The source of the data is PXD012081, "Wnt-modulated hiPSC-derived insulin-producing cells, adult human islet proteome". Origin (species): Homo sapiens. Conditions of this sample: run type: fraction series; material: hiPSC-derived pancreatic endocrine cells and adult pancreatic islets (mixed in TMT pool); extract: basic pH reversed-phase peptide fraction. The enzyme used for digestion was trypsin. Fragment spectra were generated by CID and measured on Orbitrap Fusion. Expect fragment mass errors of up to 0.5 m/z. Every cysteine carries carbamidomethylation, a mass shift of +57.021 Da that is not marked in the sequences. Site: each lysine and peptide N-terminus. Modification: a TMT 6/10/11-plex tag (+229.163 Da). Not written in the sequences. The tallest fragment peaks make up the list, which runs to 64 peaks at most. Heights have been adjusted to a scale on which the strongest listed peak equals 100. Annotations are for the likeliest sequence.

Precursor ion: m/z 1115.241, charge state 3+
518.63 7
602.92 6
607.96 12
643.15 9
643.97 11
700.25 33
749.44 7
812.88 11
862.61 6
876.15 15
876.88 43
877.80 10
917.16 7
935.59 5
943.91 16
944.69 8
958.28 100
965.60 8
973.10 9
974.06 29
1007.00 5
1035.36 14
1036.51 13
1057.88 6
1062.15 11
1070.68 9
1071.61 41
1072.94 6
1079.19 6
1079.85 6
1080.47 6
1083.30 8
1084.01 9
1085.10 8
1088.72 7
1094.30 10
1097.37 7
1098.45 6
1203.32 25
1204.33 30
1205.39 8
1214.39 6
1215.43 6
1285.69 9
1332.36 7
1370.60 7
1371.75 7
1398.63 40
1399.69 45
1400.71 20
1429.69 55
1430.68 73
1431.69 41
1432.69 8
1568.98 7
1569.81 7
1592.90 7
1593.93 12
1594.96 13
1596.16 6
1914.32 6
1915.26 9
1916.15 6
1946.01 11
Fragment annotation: 1035.36 [y10], 1429.69 [y14], 1592.90 [y15], 1946.01 [y18], 749.44 [b4], 607.96 [b9 2+], 1285.69 [b10], 643.15 [b10 2+], 1398.63 [b11], 700.25 [b11 2+], 812.88 [b13 2+], 876.88 [b14 2+], 958.28 [b15 2+], 1062.15 [b17-H2O 2+], 1430.68 [b25-H2O 2+], 1370.60 [a11], 1203.32 [y12 or b20 2+]
Candidate sequences:
1) SFREPAPAEALPQQYPEPAPAALCGPPPR, probability 90%
Mods: only the fixed ones
Chemical formula: C148[13C]4H232N39[15N]O43S
Calculated monoisotopic mass: 3342.7022 Da
Bond coverage: 8 of 28
Source protein: Interferon regulatory factor 2-binding protein 1 (IRF2BP1, Q8IU81)
Species: Homo sapiens
Precursor neutral mass: 3342.701 Da